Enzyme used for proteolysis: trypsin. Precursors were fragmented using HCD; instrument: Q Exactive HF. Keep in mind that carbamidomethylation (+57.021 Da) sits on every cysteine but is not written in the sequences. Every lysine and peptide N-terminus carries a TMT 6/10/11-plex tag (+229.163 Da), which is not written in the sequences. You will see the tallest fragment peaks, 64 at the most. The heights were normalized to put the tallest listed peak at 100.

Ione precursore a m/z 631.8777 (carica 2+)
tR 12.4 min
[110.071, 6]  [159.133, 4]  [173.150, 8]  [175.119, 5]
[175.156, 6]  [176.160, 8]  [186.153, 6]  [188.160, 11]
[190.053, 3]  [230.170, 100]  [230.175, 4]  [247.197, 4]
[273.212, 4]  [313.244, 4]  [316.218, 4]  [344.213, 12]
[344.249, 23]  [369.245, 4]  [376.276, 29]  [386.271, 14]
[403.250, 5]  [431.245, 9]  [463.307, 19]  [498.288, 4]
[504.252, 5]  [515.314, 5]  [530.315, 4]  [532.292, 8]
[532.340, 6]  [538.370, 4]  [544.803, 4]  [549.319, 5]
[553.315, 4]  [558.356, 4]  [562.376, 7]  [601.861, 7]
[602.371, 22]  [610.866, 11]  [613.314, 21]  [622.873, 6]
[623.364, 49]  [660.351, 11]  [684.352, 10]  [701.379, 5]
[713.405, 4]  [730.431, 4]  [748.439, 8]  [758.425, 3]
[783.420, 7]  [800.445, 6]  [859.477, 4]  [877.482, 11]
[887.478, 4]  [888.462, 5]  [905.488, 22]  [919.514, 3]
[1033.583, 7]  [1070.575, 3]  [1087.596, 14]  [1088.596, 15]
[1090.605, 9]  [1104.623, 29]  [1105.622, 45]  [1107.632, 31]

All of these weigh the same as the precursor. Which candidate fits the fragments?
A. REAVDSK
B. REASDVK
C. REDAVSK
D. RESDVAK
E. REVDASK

Which one? C, REDAVSK. Per candidate, the matched b and y ions number 8 for A, 6 for B, 10 for C, 6 for D and 8 for E.

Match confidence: probable
Interpreted peaks: 230.170 (cleaved tag); 623.364 (precursor-17(2+)); 376.276 (y(1)); 613.314 (b(3)-17); 463.307 (y(2)); 386.271 (b(1)); 877.482 (y(6)); 684.352 (b(4)-17); 748.439 (y(5)); 783.420 (b(5)-17); 562.376 (y(3)); 800.445 (b(5)); 622.873 (precursor-18(2+)); 701.379 (b(4)); 515.314 (b(2)); 887.478 (b(6)); 859.477 (y(6)-18); 730.431 (y(5)-18); 498.288 (b(2)-17)